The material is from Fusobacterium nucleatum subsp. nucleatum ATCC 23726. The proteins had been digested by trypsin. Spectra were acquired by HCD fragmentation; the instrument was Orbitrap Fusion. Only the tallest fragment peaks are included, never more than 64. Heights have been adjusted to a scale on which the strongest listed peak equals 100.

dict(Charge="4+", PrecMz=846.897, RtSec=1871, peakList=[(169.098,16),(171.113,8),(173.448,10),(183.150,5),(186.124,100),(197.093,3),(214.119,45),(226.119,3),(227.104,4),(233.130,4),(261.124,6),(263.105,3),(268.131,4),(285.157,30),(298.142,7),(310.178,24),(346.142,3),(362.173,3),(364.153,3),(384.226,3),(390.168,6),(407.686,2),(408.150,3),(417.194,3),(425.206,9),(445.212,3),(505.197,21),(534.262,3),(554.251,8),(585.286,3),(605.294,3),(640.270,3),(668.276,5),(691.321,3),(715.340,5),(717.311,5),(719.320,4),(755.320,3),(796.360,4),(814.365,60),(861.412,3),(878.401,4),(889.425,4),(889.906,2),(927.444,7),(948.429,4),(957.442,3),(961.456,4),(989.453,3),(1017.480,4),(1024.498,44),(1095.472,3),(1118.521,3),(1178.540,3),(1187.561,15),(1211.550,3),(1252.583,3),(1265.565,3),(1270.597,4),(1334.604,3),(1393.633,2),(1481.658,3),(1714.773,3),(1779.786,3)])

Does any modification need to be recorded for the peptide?
Yes, it is modified: oxidation on M13 and oxidation on M19.

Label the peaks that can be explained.
int(VA) = 171.113 | a2 = 186.124 | b2-NH3 = 197.093 | b2 = 214.119 | int(PE) = 227.104 | int(YP-CO) = 233.130 | int(YP) = 261.124 | int(FD) = 263.105 | b3-NH3 = 268.131 | b3 = 285.157 | int(PEA) = 298.142 | y2 = 310.178 | int(FDT-H2O) = 346.142 | int(VFD) = 362.173 | int(FDT) = 364.153 | b4 = 384.226 | int(PYE) = 390.168 | y6++ = 407.686 | y3 = 425.206 | int(PEAF) = 445.212 | int(PYED) = 505.197 | y4 = 554.251 | y9-H2O++ = 585.286 | y5 = 717.311 | y6-H2O = 796.360 | y6 = 814.365 | y14++ = 889.906 | y7 = 927.444 | b18-NH3++ = 1017.480 | y8 = 1024.498 | y9 = 1187.561 | y10-CH4SO = 1270.597 | y10 = 1334.604

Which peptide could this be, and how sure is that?
NVAVFDTAFHQTM(ox)KPEAFM(ox)YPLPYEDYK (near certain)